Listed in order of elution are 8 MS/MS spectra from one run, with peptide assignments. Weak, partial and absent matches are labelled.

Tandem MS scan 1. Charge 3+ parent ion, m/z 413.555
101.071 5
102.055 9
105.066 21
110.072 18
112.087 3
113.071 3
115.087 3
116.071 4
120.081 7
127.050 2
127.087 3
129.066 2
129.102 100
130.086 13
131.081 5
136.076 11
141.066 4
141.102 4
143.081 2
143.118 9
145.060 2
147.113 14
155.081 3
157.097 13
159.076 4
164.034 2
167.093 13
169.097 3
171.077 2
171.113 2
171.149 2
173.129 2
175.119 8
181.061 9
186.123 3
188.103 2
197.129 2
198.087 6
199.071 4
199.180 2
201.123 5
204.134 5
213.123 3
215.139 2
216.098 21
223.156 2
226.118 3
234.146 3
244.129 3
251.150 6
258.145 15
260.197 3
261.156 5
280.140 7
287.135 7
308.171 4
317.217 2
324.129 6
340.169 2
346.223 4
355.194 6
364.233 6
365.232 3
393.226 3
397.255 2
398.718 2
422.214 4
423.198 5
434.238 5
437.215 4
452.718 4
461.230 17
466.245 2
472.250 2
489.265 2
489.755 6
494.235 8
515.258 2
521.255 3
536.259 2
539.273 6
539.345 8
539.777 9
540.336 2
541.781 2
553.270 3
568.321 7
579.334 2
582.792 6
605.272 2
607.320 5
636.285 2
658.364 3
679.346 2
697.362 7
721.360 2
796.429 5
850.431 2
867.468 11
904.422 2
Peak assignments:
* 147.113 = y1 +K
* 261.156 = y2 +N
* 131.081 = y2^2
* 568.321 = y4 +H[Carbamidomethyl]I
* 697.362 = y5 +E
* 796.429 = y6 +V
* 398.718 = y6^2
* 867.468 = y7 +A
* 434.238 = y7^2
* 541.781 = y9^2 +SQ
* 157.097 = b2 +GV
* 244.129 = b3 +S
* 489.755 = b9^2
* 130.086 = y1-NH3
* 679.346 = y5-H2O
* 489.265 = y8-H2O^2
* 226.118 = b3-H2O
* 129.102 = a2
* 287.135 = int SQA
* 422.214 = int H[Carbamidomethyl]IN
* 423.198 = int VEH[Carbamidomethyl]
* 437.215 = int EH[Carbamidomethyl]I
* 494.235 = int AVEH[Carbamidomethyl]
* 101.071 = Q immonium
* 102.055 = E immonium
* 110.072 = H immonium
Best candidate: GVSQAVEH[Carbamidomethyl]INK (confidence 0.70)
Observed mass: 1237.643 Da

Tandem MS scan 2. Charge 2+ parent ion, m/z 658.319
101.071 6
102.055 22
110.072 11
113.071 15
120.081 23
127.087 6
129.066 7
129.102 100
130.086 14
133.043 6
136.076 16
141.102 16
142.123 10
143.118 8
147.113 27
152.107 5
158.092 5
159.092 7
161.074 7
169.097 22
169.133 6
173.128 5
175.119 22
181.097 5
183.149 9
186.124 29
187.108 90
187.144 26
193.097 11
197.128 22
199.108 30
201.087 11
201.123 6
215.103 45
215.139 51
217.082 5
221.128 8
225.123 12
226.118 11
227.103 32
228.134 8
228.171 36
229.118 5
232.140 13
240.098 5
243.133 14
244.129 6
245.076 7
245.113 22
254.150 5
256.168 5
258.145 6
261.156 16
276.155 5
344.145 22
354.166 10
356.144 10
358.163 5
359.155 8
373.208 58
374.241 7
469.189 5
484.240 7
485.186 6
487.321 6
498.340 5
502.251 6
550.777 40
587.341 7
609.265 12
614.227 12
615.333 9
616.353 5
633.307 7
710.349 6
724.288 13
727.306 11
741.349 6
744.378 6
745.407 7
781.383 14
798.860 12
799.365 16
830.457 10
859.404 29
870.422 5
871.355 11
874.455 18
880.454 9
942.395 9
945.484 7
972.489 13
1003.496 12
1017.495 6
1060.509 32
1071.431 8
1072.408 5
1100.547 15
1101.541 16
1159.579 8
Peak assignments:
* 147.113 = y1 +K
* 276.155 = y2 +E
* 373.208 = y3 +P
* 502.251 = y4 +E
* 615.333 = y5 +L
* 744.378 = y6 +E
* 859.404 = y7 +N[Deamidated]
* 972.489 = y8 +L
* 1101.541 = y9 +E
* 215.103 = b2 +DV
* 344.145 = b3 +E
* 129.102 = y1-H2O
* 130.086 = y1-NH3
* 258.145 = y2-H2O
* 484.240 = y4-H2O
* 187.108 = a2
* 356.144 = int EPE
* 358.163 = int ELN[Deamidated]
* 102.055 = E immonium
Best candidate: DVELN[Deamidated]ELEPEK (confidence 0.99)
Chemical formula: C56H90N12O24
Bond coverage: 9 of 10
Protein match: Amino acid transporter heavy chain SLC3A2 (Slc3a2, P10852)
Species: Mus musculus
Observed mass: 1314.623 Da

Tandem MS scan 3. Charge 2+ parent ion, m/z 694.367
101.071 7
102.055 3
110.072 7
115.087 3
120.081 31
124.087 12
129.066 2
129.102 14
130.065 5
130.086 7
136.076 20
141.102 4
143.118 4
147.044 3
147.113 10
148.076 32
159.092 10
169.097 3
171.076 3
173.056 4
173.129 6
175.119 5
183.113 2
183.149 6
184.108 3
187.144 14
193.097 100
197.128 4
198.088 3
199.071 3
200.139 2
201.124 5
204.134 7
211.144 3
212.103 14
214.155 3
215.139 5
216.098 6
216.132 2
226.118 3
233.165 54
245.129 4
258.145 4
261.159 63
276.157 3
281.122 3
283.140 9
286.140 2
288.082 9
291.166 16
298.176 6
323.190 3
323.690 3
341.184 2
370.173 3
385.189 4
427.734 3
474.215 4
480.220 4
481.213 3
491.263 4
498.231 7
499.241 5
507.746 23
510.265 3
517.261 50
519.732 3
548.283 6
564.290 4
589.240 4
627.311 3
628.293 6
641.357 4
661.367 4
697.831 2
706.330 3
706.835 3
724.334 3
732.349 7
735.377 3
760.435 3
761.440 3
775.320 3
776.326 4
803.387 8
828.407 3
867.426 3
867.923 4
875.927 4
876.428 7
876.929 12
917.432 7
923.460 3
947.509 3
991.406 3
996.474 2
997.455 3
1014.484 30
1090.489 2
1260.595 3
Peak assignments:
* 147.113 = y1 +K
* 517.261 = y4 +PE[Carbamidomethyl]S
* 732.349 = y6 +SQ
* 803.387 = y7 +A
* 917.432 = y8 +N
* 1014.484 = y9 +P
* 507.746 = y9^2
* 564.290 = y10^2 +I
* 261.159 = b2 +FL
* 129.102 = y1-H2O
* 130.086 = y1-NH3
* 216.132 = y2-H2O
* 627.311 = y5-H2O
* 628.293 = y5-NH3
* 996.474 = y9-H2O
* 997.455 = y9-NH3
* 233.165 = a2
* 283.140 = int PNA
* 370.173 = int PNAS
* 498.231 = int PNASQ
* 101.071 = Q immonium
* 120.081 = F immonium
Best candidate: FLIPNASQPE[Carbamidomethyl]SK (confidence 0.55)
Observed mass: 1386.719 Da

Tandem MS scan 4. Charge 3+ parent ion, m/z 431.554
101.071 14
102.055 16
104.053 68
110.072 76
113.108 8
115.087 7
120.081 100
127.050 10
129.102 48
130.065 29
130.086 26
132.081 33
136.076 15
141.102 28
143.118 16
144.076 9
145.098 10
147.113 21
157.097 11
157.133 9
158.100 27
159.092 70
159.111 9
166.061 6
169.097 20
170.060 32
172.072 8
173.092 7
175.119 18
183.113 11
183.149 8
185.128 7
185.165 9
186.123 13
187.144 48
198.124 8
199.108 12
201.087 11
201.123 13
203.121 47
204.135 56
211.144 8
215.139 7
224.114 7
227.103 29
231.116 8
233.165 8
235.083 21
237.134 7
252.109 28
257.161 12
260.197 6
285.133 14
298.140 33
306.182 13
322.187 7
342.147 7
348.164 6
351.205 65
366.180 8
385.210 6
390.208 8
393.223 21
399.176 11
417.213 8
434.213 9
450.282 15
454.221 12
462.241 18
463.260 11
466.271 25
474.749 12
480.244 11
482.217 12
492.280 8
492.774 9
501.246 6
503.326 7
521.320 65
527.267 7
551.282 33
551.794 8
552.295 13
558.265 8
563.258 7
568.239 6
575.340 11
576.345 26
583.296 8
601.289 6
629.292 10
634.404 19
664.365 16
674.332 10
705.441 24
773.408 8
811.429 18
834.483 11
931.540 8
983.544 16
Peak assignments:
* 147.113 = y1 +K
* 480.244 = y3 +E[Carbamidomethyl]F
* 551.282 = y4 +A
* 664.365 = y5 +I
* 811.429 = y6 +F
* 474.749 = y7^2 +H
* 231.116 = b2 +MV
* 482.217 = b4 +NH
* 629.292 = b5 +F
* 129.102 = y1-H2O
* 130.086 = y1-NH3
* 203.121 = a2
* 454.221 = a4
* 601.289 = a5
* 399.176 = int NHF
* 104.053 = M immonium
* 110.072 = H immonium
* 120.081 = F immonium
Best candidate: MVNHFIAE[Carbamidomethyl]FK (confidence 0.40); else MVNHFIAEFK[Carbamidomethyl] (confidence 0.05)
Observed mass: 1291.640 Da

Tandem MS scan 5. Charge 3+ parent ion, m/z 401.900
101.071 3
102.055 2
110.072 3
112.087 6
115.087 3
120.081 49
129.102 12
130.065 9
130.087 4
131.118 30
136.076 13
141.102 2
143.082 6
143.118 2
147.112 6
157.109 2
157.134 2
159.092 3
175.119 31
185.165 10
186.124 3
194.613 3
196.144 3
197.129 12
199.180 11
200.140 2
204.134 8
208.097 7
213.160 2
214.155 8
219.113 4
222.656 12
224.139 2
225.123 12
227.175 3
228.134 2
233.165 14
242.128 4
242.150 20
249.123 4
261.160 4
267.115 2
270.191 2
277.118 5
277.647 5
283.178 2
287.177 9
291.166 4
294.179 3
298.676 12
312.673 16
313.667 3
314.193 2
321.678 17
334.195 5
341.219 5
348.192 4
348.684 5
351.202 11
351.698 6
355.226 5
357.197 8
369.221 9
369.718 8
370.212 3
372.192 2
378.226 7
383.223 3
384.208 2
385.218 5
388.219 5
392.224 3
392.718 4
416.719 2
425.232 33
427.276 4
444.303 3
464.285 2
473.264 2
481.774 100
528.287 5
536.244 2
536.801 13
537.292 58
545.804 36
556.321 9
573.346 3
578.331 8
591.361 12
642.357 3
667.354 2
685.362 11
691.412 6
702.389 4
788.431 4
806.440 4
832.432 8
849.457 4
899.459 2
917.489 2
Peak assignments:
* 175.119 = y1 +R
* 444.303 = y3 +LR
* 222.656 = y3^2
* 573.346 = y4 +E
* 287.177 = y4^2
* 702.389 = y5 +E
* 351.698 = y5^2
* 849.457 = y6 +F
* 425.232 = y6^2
* 481.774 = y7^2 +L
* 545.804 = y8^2 +Q
* 242.150 = b2 +LQ
* 157.109 = y1-H2O
* 314.193 = y2-NH3
* 427.276 = y3-NH3
* 556.321 = y4-NH3
* 685.362 = y5-NH3
* 832.432 = y6-NH3
* 416.719 = y6-NH3^2
* 473.264 = y7-NH3^2
* 536.801 = y8-H2O^2
* 537.292 = y8-NH3^2
* 224.139 = b2-H2O
* 225.123 = b2-NH3
* 214.155 = a2
* 233.165 = int LF-CO
* 249.123 = int FE-CO
* 261.160 = int LF
* 270.191 = int LR
* 277.118 = int FE
* 101.071 = Q immonium
* 102.055 = E immonium
* 112.087 = R-NH3 immonium
* 120.081 = F immonium
Best candidate: LQLFEELRR (confidence 0.99)
Chemical formula: C54H90N16O15
Bond coverage: 7 of 8
Observed mass: 1202.678 Da

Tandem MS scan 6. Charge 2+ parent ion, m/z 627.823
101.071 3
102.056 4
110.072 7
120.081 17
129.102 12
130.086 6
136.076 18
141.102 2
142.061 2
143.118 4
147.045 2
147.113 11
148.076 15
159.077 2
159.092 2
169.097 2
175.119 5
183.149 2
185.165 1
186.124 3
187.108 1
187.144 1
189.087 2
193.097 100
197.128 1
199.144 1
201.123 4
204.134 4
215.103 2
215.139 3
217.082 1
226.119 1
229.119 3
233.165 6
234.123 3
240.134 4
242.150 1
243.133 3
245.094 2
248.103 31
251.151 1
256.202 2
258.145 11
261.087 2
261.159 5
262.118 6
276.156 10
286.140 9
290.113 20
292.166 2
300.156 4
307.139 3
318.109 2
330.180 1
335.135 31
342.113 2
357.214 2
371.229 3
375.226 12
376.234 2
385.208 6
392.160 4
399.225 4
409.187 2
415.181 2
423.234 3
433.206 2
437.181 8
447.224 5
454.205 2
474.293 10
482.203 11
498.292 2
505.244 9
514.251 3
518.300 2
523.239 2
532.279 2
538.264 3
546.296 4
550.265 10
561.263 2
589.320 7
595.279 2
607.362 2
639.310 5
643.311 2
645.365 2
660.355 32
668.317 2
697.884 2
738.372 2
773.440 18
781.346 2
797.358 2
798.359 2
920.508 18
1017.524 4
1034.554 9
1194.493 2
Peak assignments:
* 147.113 = y1 +K
* 276.156 = y2 +E
* 375.226 = y3 +V
* 474.293 = y4 +V
* 589.320 = y5 +D
* 660.355 = y6 +A
* 773.440 = y7 +I
* 920.508 = y8 +F
* 1034.554 = y9 +N
* 335.135 = b2 +[Carbamidomethyl]-YN
* 482.203 = b3 +F
* 781.346 = b6 +IAD
* 129.102 = y1-H2O
* 130.086 = y1-NH3
* 258.145 = y2-H2O
* 357.214 = y3-H2O
* 1017.524 = y9-NH3
* 318.109 = b2-NH3
* 193.097 = a1
* 307.139 = a2
* 454.205 = a3
* 187.108 = int DV-CO
* 199.144 = int VV
* 201.123 = int VE-CO
* 215.103 = int DV
* 229.119 = int VE
* 233.165 = int FI-CO
* 234.123 = int NF-CO
* 261.159 = int FI
* 262.118 = int NF
* 286.140 = int ADV
* 300.156 = int IAD
* 385.208 = int ADVV
* 399.225 = int IADV
* 447.224 = int FIAD
* 102.056 = E immonium
* 120.081 = F immonium
* 136.076 = Y immonium
Best candidate: [Carbamidomethyl]-YNFIADVVEK (confidence 0.70)
Observed mass: 1253.631 Da

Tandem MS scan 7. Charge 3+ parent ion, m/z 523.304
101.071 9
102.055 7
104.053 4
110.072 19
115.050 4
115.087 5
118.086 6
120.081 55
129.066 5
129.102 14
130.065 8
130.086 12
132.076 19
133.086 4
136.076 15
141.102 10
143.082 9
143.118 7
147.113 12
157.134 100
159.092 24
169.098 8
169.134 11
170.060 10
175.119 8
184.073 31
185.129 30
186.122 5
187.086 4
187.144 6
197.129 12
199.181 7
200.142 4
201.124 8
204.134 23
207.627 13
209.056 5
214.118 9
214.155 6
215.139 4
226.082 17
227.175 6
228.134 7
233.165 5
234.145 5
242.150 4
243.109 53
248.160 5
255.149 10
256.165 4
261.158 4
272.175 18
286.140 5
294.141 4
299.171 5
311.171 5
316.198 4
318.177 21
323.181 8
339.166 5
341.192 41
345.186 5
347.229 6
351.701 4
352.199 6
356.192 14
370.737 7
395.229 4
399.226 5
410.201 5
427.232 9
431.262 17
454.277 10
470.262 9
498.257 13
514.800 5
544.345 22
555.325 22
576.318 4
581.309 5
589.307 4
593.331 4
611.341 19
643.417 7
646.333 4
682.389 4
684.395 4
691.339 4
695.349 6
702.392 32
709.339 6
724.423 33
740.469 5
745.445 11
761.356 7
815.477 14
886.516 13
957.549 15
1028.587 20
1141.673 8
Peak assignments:
* 147.113 = y1 +K
* 341.192 = y2 +H[Carbamidomethyl]
* 454.277 = y3 +I
* 555.325 = y4 +T
* 702.392 = y5 +F
* 351.701 = y5^2
* 815.477 = y6 +L
* 886.516 = y7 +A
* 957.549 = y8 +A
* 1028.587 = y9 +A
* 514.800 = y9^2
* 1141.673 = y10 +I
* 185.129 = b2 +AI
* 299.171 = b3 +N
* 427.232 = b4 +Q
* 682.389 = b7 +IAA
* 129.102 = y1-H2O
* 130.086 = y1-NH3
* 323.181 = y2-H2O
* 410.201 = b4-NH3
* 157.134 = a2
* 214.118 = int AAA
* 256.165 = int IAA
* 356.192 = int INQ
* 101.071 = Q immonium
* 110.072 = H immonium
* 120.081 = F immonium
Best candidate: AINQIAAALFTIH[Carbamidomethyl]K (confidence 0.75)
Observed mass: 1566.890 Da

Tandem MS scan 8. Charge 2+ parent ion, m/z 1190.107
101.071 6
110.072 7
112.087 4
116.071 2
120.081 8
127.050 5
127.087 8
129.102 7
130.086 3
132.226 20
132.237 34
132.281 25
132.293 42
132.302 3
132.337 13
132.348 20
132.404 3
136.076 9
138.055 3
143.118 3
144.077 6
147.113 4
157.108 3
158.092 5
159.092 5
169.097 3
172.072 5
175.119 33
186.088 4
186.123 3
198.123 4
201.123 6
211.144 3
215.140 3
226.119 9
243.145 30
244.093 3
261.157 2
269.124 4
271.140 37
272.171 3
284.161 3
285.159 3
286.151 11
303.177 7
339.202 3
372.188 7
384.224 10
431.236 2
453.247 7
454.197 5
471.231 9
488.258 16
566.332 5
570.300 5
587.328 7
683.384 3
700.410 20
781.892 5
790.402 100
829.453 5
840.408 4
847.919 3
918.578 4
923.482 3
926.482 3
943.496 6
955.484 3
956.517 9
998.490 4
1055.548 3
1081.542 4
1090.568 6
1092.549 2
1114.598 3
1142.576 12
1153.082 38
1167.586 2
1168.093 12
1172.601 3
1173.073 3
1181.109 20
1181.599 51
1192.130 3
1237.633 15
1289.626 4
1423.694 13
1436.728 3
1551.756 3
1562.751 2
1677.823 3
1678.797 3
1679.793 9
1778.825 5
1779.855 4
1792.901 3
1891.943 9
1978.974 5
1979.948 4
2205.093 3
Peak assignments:
* 175.119 = y1 +R
* 303.177 = y2 +Q
* 431.236 = y3 +Q
* 488.258 = y4 +G
* 587.328 = y5 +V
* 700.410 = y6 +L
* 829.453 = y7 +E
* 943.496 = y8 +N
* 1090.568 = y9 +F
* 1237.633 = y10 +F
* 1423.694 = y12 +GE
* 790.402 = y13^2 +R
* 847.919 = y14^2 +D
* 998.490 = y17^2 +SLT
* 172.072 = b1 +[Carbamidomethyl]-N
* 271.140 = b2 +V
* 384.224 = b3 +L
* 956.517 = b8
* 1142.576 = b10 +GE
* 1436.728 = b12 +FF
* 1679.793 = b14 +NE
* 840.408 = b14^2
* 1792.901 = b15 +L
* 1891.943 = b16 +V
* 2205.093 = b19 +GQQ
* 157.108 = y1-H2O
* 158.092 = y1-NH3
* 286.151 = y2-NH3
* 471.231 = y4-NH3
* 570.300 = y5-NH3
* 683.384 = y6-NH3
* 781.892 = y13-NH3^2
* 1978.974 = y17-NH3
* 453.247 = b4-H2O
* 566.332 = b5-H2O
* 144.077 = a1
* 243.145 = a2
* 1181.109 = prec-H2O^2
* 1181.599 = prec-NH3^2
* 186.088 = int GQ
* 201.123 = int LS
* 215.140 = int LT
* 244.093 = int NE
* 101.071 = Q immonium
* 112.087 = R-NH3 immonium
* 120.081 = F immonium
Best candidate: [Carbamidomethyl]-NVLSLTDRGEFFNELVGQQR (confidence 0.90)
Chemical formula: C103H163N31O34
Bond coverage: 16 of 19
Protein match: Integrin beta-1 (Itgb1, P09055)
Species: Mus musculus
Observed mass: 2378.199 Da

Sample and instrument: The study covers Homo sapiens and Mus musculus. The sample: strain: 4T1 (breast cancer cell line); material: exosomes from cell culture supernatant; extract: sequential ultracentrifugation, tryptic digest. Protein cleavage by trypsin. Dissociation method: HCD.